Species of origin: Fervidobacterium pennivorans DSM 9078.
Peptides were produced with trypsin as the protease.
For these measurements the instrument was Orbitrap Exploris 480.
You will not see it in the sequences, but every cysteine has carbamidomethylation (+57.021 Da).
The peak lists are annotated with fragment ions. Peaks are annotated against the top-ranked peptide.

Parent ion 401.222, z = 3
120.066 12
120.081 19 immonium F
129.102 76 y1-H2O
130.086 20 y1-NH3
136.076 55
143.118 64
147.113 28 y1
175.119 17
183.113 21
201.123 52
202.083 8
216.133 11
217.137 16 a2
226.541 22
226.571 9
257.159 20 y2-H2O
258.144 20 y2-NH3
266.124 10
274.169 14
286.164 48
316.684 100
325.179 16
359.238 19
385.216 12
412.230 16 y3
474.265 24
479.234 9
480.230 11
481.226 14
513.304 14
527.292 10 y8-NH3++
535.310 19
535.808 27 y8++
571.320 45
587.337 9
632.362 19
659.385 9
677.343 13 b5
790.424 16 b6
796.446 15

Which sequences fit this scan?
* MIREFLHQK, 99%

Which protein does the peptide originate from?
Lysine--tRNA ligase (lysS, H9UDF1), residues 177 to 185.

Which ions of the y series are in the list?
y1, y3 and y8.